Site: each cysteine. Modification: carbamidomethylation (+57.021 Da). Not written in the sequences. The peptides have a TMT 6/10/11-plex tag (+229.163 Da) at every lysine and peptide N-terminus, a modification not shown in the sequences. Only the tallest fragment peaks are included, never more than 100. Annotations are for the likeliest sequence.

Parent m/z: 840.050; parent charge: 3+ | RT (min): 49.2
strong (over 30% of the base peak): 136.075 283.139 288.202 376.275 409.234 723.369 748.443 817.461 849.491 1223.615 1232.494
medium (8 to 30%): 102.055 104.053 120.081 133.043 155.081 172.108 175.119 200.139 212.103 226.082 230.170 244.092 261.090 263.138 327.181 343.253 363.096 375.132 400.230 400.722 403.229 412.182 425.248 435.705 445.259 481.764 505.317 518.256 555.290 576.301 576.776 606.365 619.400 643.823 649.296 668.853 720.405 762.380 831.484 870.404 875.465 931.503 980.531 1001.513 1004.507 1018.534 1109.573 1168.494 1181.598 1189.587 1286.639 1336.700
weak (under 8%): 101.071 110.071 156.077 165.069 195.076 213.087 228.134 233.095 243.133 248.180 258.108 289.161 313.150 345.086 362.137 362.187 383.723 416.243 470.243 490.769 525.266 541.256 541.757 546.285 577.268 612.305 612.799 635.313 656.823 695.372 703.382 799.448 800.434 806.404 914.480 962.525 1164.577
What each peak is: 101.071 [imm(Q)], 102.055 [imm(E)], 104.053 [imm(M)], 120.081 [imm(F)], 133.043 [imm(C(cam))], 175.119 [y1], 230.170 [whole tag], 283.139 [PGQ internal], 288.202 [y2], 345.086 [CSD-H2O internal], 363.096 [CSD internal], 403.229 [y3], 412.182 [PGQE internal], 445.259 [b2], 518.256 [y4], 525.266 [PGQEL internal], 576.301 [b3], 635.313 [y11-NH3^2+], 643.823 [y11^2+], 649.296 [y5], 695.372 [a4], 723.369 [b4], 762.380 [y6], 806.404 [b5-CH4SO], 870.404 [b5], 875.465 [y7], 1004.507 [y8], 1168.494 [b8-CH4SO], 1189.587 [y10], 1232.494 [b8], 1286.639 [y11]
Assignment: TNMFM(+15.99)CSDPGQELIMDDLR
Match confidence: near certain, 99%
Modifications: oxidation on M5
Calculated mass: 2517.1211 Da
Matched intensity: 35%
Bond coverage: 14 of 18
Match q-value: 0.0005
Probably mixed in: LYLETMENIYSNPNTEK (3+, m/z 839.77): 376.275 [y1], 505.317 [y2], 606.365 [y3], 619.400 [b3], 720.405 [y4], 748.443 [b4], 817.461 [y5], 849.491 [b5], 931.503 [y6], 980.531 [b6], 1018.534 [y7], 1109.573 [b7], 1181.598 [y8], 1223.615 [b8], 1336.700 [b9]

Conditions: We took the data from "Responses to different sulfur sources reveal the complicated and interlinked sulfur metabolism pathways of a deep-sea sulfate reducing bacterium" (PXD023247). Organism(s): Oceanidesulfovibrio marinus. Recorded for this sample: run type: fraction series; strain: CS1; material: cells. The protease here was trypsin. Peptides were fragmented with HCD and the spectra were recorded on Q Exactive Plus.